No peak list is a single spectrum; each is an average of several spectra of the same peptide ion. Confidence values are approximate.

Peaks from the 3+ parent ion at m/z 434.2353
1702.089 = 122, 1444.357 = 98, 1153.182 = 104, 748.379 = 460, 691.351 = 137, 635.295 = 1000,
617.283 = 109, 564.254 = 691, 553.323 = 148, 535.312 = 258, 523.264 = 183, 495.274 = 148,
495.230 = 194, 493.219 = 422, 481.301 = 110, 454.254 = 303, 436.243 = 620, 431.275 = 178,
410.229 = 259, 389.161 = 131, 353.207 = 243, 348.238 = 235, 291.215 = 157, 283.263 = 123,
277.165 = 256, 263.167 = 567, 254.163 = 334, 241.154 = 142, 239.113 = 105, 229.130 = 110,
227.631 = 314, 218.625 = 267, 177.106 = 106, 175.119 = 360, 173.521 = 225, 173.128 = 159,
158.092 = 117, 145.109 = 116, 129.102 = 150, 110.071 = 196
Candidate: (+144.10)-AHTVLAASC(+57.02)AR - 0.99
Calculated monoisotopic mass: 1299.6839 Da
Marked peaks: 110.07 is H immonium | 145.11 is intact tag | 158.09 is y(1)-NH3+ | 175.12 is y(1)+ | 177.11 is b(2)++ | 218.63 is b(3)-H2O++ | 227.63 is b(3)++ | 229.13 is y(2)-NH3+ | 239.11 is int(HT) | 277.17 is b(4)++ | 353.21 is b(2)+ | 389.16 is y(3)-NH3+ | 436.24 is b(3)-H2O+ | 454.25 is b(3)+ | 493.22 is y(4)+ | 535.31 is b(4)-H2O+ | 553.32 is b(4)+ | 564.25 is y(5)+ | 617.28 is y(6)-H2O+ | 635.30 is y(6)+ | 748.38 is y(7)+

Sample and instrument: Sample source (organism): Plasmodium falciparum. Fragmentation mode: HCD.